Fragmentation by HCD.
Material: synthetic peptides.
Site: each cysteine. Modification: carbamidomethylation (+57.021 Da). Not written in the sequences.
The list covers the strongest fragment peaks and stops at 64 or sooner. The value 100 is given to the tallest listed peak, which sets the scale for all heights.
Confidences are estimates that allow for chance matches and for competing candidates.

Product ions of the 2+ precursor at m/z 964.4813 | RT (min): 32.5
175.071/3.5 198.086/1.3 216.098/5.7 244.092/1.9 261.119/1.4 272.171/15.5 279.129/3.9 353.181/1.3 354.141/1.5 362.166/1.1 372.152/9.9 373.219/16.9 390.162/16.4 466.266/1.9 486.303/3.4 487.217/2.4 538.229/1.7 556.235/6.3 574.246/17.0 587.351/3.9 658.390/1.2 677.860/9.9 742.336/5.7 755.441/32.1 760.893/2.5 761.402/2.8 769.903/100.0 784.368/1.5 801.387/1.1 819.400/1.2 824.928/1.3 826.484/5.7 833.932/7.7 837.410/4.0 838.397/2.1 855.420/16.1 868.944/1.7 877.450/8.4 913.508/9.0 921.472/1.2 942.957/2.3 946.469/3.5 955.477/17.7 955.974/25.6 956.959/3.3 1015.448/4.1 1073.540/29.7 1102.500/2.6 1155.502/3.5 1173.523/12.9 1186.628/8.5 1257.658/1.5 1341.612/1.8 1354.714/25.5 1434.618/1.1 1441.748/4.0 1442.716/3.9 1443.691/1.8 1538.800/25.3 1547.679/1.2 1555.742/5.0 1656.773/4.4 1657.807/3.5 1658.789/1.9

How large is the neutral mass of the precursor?
By the relation M = (m/z − 1.00728) × 2, M is 1926.948 Da.

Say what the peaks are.
y2 +PR	272.171
y3 +T	373.219
y4 +L	486.303
y5 +T	587.351
y6 +A	658.390
y7 +P	755.441
y8 +A	826.484
y9 +S	913.508
y10 +C	1073.540
y11 +I	1186.628
y12 +A	1257.658
y13 +P	1354.714
y13^2+	677.860
y14 +S	1441.748
y15 +P	1538.800
y15^2+	769.903
y16^2+ +Q	833.932
y17^2+ +S	877.450
b2 +SS	175.071
b4 +SQ	390.162
b5 +P	487.217
b6 +S	574.246
b8 +PA	742.336
b9 +I	855.420
b10 +C	1015.448
b12 +SA	1173.523
b14 +PA	1341.612
b16 +TL	1555.742
y15-18^2+	760.893
y16-18^2+	824.928
b3-18	244.092
b4-18	372.152
b6-18	556.235
b9-18	837.410
b9-17	838.397
b12-18	1155.502
a4	362.166
precursor-18^2+	955.477
precursor-17^2+	955.974
internal SQ-18	198.086
internal SQ	216.098
internal PSPA	353.181
internal PSPAI	466.266

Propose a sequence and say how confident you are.
SSSQPSPAICSAPATLTPR 0.99

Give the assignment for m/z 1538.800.
m/z 1538.800: y15, the last 15 residues (PSPAICSAPATLTPR), charge 1+.